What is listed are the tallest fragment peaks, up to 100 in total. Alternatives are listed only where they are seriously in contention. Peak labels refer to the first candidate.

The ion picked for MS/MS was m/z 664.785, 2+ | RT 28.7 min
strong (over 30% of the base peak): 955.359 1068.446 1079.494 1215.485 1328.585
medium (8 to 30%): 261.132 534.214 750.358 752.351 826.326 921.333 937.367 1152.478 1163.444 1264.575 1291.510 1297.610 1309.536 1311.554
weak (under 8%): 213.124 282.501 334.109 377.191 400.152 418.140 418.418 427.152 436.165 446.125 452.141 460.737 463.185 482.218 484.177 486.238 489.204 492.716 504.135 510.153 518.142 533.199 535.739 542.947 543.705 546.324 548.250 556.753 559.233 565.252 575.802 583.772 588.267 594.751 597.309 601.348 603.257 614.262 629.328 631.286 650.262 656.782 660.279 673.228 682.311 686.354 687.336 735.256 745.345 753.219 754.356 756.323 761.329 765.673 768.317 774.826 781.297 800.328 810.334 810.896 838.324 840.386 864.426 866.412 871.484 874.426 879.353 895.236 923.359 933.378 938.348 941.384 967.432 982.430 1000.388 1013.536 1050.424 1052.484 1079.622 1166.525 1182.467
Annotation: y7 at 826.326 | y8 at 955.359 | y9 at 1068.446 | y10 at 1215.485 | b6 at 781.297 | b7 at 838.324 | b10 at 1182.467 | y8-H2O at 937.367 | y8-NH3 at 938.348 | b9-H2O at 1050.424 | a7 at 810.334
Proposed peptide: LM[+15.9949]IEM[+31.9898]DGTENK [85%]
Theoretical neutral mass: 1327.5636 Da
Intensity explained: 23%
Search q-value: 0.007
From protein: Alpha-enolase (ENO1, P06733)
Residues: 93-103
Protein's organism: Homo sapiens
Order not shown by the fragments: M5-D6, T8-N10

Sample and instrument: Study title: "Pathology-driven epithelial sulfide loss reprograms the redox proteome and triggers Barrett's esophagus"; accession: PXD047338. The sample analysed here came from Homo sapiens. The sample: material: esophageal biopsy. Enzyme used for proteolysis: trypsin. Instrument | timsTOF Pro 2.